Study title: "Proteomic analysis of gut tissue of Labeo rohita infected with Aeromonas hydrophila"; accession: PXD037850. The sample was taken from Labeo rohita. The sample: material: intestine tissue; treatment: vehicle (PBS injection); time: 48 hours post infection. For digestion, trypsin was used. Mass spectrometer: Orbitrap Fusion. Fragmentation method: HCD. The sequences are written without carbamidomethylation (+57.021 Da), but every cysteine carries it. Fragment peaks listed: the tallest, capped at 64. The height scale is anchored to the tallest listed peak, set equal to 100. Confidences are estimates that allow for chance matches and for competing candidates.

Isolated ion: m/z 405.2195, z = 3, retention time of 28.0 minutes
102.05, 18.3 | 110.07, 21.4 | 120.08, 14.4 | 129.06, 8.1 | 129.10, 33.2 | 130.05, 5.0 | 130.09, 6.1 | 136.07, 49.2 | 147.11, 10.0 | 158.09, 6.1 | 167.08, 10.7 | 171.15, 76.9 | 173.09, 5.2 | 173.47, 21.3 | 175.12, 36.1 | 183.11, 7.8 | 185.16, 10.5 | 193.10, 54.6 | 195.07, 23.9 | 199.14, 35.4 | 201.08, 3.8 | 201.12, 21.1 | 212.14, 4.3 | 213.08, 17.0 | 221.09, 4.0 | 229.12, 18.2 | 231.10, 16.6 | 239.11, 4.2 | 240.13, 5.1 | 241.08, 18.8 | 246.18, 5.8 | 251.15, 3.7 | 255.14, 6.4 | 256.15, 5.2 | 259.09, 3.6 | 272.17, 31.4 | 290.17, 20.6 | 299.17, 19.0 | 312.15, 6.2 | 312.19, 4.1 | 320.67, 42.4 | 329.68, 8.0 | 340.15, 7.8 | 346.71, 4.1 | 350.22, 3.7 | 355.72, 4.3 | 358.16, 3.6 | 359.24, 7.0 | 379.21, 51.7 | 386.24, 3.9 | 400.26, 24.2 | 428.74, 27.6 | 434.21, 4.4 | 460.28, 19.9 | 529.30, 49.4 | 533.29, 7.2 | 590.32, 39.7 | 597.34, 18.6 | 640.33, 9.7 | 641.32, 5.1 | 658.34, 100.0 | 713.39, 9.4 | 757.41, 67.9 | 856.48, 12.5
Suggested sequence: EEVVVEEKPR, probability 0.99
Modifications: none
Molecular formula: C52H88N14O19
Monoisotopic mass: 1212.6350 Da
Error: +1.4 ppm
Intensity explained: 58%
Bond coverage: 8 of 9
Neutral mass: 1212.637 Da
Annotation: [(175.12, "y(1)"), (272.17, "y(2)"), (400.26, "y(3)"), (529.30, "y(4)"), (658.34, "y(5)"), (329.68, "y(5)^2+"), (757.41, "y(6)"), (379.21, "y(6)^2+"), (856.48, "y(7)"), (428.74, "y(7)^2+"), (259.09, "b(2)"), (358.16, "b(3)"), (158.09, "y(1)-NH3"), (255.14, "y(2)-NH3"), (256.15, "y(4)-H2O^2+"), (640.33, "y(5)-H2O"), (641.32, "y(5)-NH3"), (320.67, "y(5)-H2O^2+"), (241.08, "b(2)-H2O"), (340.15, "b(3)-H2O"), (102.05, "a(1)"), (231.10, "a(2)"), (171.15, "int(VV-CO)"), (199.14, "int(VV)"), (201.12, "int(EV-CO)"), (229.12, "int(EV)")]